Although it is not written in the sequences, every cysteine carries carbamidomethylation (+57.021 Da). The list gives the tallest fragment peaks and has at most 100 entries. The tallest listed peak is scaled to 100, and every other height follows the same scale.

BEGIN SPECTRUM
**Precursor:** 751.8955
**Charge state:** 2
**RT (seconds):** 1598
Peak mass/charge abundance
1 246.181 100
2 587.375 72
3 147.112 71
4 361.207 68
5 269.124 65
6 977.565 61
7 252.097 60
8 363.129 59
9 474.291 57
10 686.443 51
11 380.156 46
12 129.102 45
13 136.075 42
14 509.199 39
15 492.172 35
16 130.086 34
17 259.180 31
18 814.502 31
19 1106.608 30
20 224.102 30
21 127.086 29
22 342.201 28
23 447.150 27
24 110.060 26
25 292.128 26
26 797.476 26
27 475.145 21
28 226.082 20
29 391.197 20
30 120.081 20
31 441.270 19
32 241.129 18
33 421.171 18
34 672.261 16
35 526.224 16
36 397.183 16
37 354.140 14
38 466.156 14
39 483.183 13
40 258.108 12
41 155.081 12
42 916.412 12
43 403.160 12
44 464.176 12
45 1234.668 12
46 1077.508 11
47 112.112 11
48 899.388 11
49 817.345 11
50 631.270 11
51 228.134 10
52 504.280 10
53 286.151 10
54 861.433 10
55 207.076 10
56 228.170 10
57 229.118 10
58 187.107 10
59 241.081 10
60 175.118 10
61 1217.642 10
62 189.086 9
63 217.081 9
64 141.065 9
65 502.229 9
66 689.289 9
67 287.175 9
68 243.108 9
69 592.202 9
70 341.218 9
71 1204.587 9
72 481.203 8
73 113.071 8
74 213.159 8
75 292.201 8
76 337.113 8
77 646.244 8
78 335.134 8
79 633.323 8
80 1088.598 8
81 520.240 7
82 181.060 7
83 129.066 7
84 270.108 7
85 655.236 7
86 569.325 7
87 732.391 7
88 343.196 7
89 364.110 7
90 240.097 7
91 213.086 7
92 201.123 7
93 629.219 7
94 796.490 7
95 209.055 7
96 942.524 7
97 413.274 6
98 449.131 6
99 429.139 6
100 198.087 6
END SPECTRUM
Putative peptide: [Delta:H(2)C(2)]-QNQEYQVLLDVK - 90%
Mods: an acetaldehyde adduct on the N-terminus | Explained intensity: 67% | Bonds covered: 11 of 11 | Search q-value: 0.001 | Residues the ladder does not order: none
Annotation: {"127.086": "a1", "129.102": "y1-H2O", "130.086": "y1-NH3", "136.075": "immonium Y", "147.112": "y1", "155.081": "b1", "201.123": "int LD-CO", "213.159": "int VL", "228.134": "int QV", "228.170": "y2-H2O", "229.118": "int LD", "240.097": "int QE-H2O", "241.129": "a2", "243.108": "int NQ", "246.181": "y2", "252.097": "b2-NH3", "258.108": "int QE", "269.124": "b2", "292.128": "int YQ", "341.218": "int QVL", "342.201": "int LLD", "343.196": "y3-H2O", "361.207": "y3", "380.156": "b3-NH3", "391.197": "int YQV", "397.183": "b3", "403.160": "int QEY-H2O", "421.171": "int QEY", "441.270": "int VLLD", "474.291": "y4", "504.280": "int YQVL", "509.199": "b4-NH3", "520.240": "int EYQV", "526.224": "b4", "587.375": "y5", "672.261": "b5-NH3", "686.443": "y6", "689.289": "b5", "796.490": "y7-H2O", "797.476": "y7-NH3", "814.502": "y7", "817.345": "b6", "899.388": "b7-NH3", "916.412": "b7", "977.565": "y8", "1088.598": "y9-H2O", "1106.608": "y9", "1217.642": "y10-NH3", "1234.668": "y10"}

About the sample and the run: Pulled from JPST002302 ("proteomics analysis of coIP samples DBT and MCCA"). The origin of the sample is Mus musculus. The proteins were cleaved with trypsin. Data were collected with HCD fragmentation on Q Exactive.